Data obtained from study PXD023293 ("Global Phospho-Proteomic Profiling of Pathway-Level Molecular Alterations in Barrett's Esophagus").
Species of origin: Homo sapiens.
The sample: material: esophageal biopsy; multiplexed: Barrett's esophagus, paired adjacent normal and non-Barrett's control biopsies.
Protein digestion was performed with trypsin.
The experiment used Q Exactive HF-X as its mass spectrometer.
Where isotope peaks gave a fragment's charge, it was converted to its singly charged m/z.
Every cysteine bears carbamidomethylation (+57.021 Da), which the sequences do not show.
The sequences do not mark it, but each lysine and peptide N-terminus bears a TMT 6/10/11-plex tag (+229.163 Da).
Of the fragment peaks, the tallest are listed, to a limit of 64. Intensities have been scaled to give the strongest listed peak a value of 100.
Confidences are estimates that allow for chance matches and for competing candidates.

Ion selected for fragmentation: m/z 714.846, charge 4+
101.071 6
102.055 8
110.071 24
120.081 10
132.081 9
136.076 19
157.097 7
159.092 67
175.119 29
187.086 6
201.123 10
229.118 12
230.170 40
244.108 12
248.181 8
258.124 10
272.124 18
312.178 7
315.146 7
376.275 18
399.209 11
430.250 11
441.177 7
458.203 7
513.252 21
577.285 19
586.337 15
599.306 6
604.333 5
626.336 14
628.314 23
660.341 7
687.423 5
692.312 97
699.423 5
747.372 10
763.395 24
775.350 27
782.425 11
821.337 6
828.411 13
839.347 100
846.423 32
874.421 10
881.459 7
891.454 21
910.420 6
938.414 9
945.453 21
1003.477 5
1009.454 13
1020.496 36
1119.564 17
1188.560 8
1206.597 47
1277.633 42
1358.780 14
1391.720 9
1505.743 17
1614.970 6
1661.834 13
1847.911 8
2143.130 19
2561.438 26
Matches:
1) AEM[+15.9949]DM[+15.9949]VAWGVDLASVEQHINSHR | secure
Bonds covered: 19 of 22
Source protein: Desmoplakin (DSP, P15924)
Organism: Homo sapiens
Measured neutral mass: 2855.355 Da
Matched peaks: 101.071 -> Imm-Q; 102.055 -> Imm-E; 110.071 -> Imm-H; 157.097 -> GV internal; 159.092 -> Imm-W; 175.119 -> y1; 201.123 -> DL-CO internal; 229.118 -> DL internal; 230.170 -> whole tag; 244.108 -> WG internal; 258.124 -> AW internal; 272.124 -> GVD internal; 312.178 -> y2; 315.146 -> AWG internal; 399.209 -> y3; 430.250 -> b2; 458.203 -> WGVD internal; 513.252 -> y4; 577.285 -> b3; 626.336 -> y5; 628.314 -> b4-CH4SO; 692.312 -> b4; 763.395 -> y6; 775.350 -> b5-CH4SO; 821.337 -> b5-H2O; 839.347 -> b5; 874.421 -> y7-NH3; 891.454 -> y7; 910.420 -> a6; 938.414 -> b6; 945.453 -> b7-CH4SO; 1003.477 -> y8-NH3; 1009.454 -> b7; 1020.496 -> y8; 1119.564 -> y9; 1188.560 -> b9-CH4SO; 1206.597 -> y10; 1277.633 -> y11; 1505.743 -> y13; 1661.834 -> y15; 1847.911 -> y16